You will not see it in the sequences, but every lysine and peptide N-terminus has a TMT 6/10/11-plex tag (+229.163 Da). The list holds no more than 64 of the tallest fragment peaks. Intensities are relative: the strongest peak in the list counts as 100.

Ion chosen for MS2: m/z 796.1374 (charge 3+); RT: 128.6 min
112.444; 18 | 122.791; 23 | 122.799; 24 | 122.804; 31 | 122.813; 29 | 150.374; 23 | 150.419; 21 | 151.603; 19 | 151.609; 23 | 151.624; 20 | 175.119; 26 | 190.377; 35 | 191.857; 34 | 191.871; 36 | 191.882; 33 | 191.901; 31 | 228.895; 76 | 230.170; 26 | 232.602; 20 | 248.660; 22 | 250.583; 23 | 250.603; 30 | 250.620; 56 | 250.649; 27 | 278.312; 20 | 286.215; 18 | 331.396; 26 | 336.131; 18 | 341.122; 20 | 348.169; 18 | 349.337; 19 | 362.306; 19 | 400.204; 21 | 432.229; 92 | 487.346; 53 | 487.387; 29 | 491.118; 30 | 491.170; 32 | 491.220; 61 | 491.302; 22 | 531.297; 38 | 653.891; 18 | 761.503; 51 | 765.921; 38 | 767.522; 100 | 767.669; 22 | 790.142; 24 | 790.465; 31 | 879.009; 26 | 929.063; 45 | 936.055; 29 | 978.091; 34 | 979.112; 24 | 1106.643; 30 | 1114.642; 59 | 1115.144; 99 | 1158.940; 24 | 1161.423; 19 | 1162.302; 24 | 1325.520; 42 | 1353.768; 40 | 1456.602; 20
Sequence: SDVPTVSKEELLLTQIR
Estimated probability: 90%
Calculated mass: 2385.3885 Da
Mass error: +0.8 ppm
Matched intensity: 20%
Bonds covered: 6 of 16
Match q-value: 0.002
Protein: Large-conductance mechanosensitive channel (mscL, A0A171JA73)
Taxon: Lacticaseibacillus rhamnosus
Neutral mass: 2385.390 Da
Fragment annotation: {"175.119": "y1", "230.170": "whole tag", "432.229": "b2", "531.297": "b3", "765.921": "b10++", "790.465": "precursor-NH3+++", "879.009": "b12++", "978.091": "y15++", "1106.643": "b16++", "1114.642": "y9"}

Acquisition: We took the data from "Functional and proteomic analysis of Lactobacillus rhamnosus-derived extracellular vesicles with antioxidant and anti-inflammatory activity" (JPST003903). The sample under study is from Lacticaseibacillus rhamnosus. The study compares the proteomes of naturally secreted extracellular vesicles (EVs) and artificially generated cell-derived vesicles (CDVs) from a water kefir isolate of Lactobacillus rhamnosus. The vesicle types were also compared in antioxidant and anti-inflammatory cell assays. Six samples were TMT 6-plex labelled and pooled into one LC-MS/MS run. Sample details: strain: BS-Pro-8 (KCTC 15876BP); material: bacterial vesicles (extracellular vesicles and cell-derived vesicles, pooled); method: TMT 6-plex, nano-LC C18, Orbitrap Exploris 480; tmt channels: extracellular vesicles and cell-derived vesicles. Protease for the digest: trypsin. Note that fragmentation was by HCD.